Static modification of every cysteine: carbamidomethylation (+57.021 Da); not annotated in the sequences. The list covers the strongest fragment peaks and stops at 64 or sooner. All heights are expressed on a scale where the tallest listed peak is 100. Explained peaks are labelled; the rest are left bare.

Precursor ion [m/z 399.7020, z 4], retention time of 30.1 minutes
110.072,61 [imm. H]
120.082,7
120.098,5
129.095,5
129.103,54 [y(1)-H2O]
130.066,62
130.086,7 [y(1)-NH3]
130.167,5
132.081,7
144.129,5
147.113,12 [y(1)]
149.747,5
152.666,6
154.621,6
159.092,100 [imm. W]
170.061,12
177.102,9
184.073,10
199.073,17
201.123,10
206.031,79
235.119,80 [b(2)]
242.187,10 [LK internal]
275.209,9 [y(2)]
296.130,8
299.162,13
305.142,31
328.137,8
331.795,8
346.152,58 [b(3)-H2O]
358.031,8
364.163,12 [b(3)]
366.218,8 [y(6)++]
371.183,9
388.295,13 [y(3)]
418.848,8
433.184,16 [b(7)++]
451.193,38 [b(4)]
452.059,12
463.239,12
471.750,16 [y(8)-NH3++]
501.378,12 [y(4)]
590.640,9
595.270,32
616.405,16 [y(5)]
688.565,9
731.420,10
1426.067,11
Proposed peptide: HPESWNNDDILKK
Match confidence: 99%
Modified residues: none; Chemical formula: C70H106N20O23; Theoretical neutral mass: 1594.7740 Da; Bonds covered: 9 of 12; Protein's organism: Homo sapiens; Observed mass: 1594.779 Da; Order taken from the database: H1-P2, W5-N7

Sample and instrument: Species: Homo sapiens. enzyme=trypsin. The data were collected using HCD fragmentation.